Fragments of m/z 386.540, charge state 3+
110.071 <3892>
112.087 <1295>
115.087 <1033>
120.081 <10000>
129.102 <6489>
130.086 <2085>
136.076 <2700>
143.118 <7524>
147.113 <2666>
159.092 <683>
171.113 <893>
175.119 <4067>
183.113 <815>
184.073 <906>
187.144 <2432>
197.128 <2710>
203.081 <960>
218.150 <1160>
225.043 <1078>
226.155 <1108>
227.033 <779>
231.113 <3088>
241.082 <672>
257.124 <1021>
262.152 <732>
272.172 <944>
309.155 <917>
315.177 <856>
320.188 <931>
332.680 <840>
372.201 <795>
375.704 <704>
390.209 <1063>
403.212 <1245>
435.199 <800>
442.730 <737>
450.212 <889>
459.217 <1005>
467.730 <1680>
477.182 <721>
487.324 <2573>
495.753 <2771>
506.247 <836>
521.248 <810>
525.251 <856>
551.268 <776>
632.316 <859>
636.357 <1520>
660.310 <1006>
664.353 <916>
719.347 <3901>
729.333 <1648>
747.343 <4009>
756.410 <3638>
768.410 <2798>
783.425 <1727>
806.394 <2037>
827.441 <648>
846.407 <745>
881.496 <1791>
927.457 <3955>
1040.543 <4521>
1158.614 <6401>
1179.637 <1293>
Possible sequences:
  EFIERQHAK, secure, 99%
Modifications: none; Monoisotopic mass: 1156.5989 Da; Share of listed intensity explained: 27%; From protein: NADH dehydrogenase [ubiquinone] 1 beta subcomplex subunit 10 (NDUFB10, O96000); Protein positions: 44-52; Organism: Homo sapiens; Stretches of unproven order: E1-F2, R5-H7
Peak labels: 110.071 = H immonium; 112.087 = R-17 immonium; 120.081 = F immonium; 129.102 = y1-18; 130.086 = y1-17; 147.113 = y1; 218.150 = y2; 320.188 = y5^2; 375.704 = y6-18^2; 551.268 = internal ERQH; 768.410 = y6; 881.496 = y7

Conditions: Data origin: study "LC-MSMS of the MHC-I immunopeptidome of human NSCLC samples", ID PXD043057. This one is from Homo sapiens. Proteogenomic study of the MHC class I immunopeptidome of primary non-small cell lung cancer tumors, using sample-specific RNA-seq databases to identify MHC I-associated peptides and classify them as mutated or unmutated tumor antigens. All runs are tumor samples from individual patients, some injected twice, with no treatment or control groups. Sample preparation did not include digestion with a protease. Instrument = orbitrap.